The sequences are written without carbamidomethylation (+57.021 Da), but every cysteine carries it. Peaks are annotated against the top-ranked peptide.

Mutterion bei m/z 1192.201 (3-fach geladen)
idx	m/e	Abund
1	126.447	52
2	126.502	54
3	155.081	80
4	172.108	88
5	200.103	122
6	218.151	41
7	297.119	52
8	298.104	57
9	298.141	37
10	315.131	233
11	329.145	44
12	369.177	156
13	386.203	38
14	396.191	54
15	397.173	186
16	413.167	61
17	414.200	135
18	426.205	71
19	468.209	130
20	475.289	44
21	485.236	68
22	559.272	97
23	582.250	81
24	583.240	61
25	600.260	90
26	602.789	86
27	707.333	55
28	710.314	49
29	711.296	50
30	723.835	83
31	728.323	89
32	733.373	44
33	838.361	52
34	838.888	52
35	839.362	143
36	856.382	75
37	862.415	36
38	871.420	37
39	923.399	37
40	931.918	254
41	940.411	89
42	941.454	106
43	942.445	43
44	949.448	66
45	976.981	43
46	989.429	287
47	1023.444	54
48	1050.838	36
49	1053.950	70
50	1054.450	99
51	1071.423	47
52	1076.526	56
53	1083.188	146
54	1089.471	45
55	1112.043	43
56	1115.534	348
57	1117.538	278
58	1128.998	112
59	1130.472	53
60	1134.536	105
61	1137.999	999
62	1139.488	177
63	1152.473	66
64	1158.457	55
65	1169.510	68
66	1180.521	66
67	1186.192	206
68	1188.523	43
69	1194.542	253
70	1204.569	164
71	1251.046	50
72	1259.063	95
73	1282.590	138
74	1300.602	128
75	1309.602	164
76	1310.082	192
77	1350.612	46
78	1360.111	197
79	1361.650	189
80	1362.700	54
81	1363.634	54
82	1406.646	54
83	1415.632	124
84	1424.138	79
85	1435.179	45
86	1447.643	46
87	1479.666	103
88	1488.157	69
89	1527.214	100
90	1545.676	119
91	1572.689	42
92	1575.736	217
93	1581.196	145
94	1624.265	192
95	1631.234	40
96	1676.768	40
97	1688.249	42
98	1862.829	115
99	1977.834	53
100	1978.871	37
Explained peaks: 218.151 = y2 +AK; 475.289 = y4 +KE; 733.373 = y6 +EE; 862.415 = y7 +E; 949.448 = y8 +S; 1117.538 = y10 +PA; 559.272 = y10^2; 1204.569 = y11 +S; 602.789 = y11^2; 723.835 = y13^2 +NQ; 1676.768 = y15 +TE; 838.888 = y15^2; 1862.829 = y17 +GE; 931.918 = y17^2; 1977.834 = y18 +N[Deamidated]; 989.429 = y18^2; 1053.950 = y19^2 +E; 1089.471 = y20^2 +A; 1137.999 = y21^2 +P; 1194.542 = y22^2 +L; 1259.063 = y23^2 +E; 1360.111 = y25^2 +TT; 1424.138 = y26^2 +Q; 1488.157 = y27^2 +Q; 1545.676 = y28^2 +D; 1581.196 = y29^2 +A; 1688.249 = y31^2 +DV; 200.103 = b2 +QA; 315.131 = b3 +D; 414.200 = b4 +V; 485.236 = b5 +A; 600.260 = b6 +D; 728.323 = b7 +Q; 856.382 = b8 +Q; 1300.602 = b12; 923.399 = y17-NH3^2; 1128.998 = y21-H2O^2; 1415.632 = y26-NH3^2; 1479.666 = y27-NH3^2; 1572.689 = y29-NH3^2; 297.119 = b3-H2O; 298.104 = b3-NH3; 396.191 = b4-H2O; 397.173 = b4-NH3; 468.209 = b5-NH3; 582.250 = b6-H2O; 583.240 = b6-NH3; 710.314 = b7-H2O; 711.296 = b7-NH3; 838.361 = b8-H2O; 839.362 = b8-NH3; 940.411 = b9-NH3; 1169.510 = b11-H2O; 1282.590 = b12-H2O; 172.108 = a2; 386.203 = a4; 1186.192 = p-H2O^3; 298.141 = int PAE; 413.167 = int PAEN[Deamidated]; 1054.450 = y19^2 13C
Candidate: QADVADQQTTELPAEN[Deamidated]GETENQSPASEEEKEAK (99%)
Mods: deamidation on N16; Elemental formula: C144H228N40O66; Calculated mass: 3573.5714 Da; Explained intensity: 66%; Backbone bonds with an ion: 23 of 32; Source protein: Non-histone chromosomal protein HMG-14 (Hmgn1, P18608); Protein positions: 62-94; Observed mass: 3573.581 Da; Order not shown by the fragments: Q1-A2, G17-E18, T19-E20, N21-Q22, P24-A25, K30-E31, A32-K33

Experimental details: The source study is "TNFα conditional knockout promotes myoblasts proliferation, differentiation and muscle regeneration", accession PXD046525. The sample was sourced from Mus musculus. The study asks how loss of TNFα in muscle affects myoblast differentiation and which proteins in the TNFα pathway change. Primary myoblasts from floxed control and TNFα conditional knockout mice were differentiated for 2 days, and their nuclear and cytoplasmic proteins were profiled separately. Experimental condition: material: primary myoblasts; genotype: floxed control (Tnf flox); time: 2 days differentiation; extract: nuclear protein fraction. The peptides come from proteins digested with trypsin. Instrument and fragmentation method: Orbitrap Exploris 480, HCD.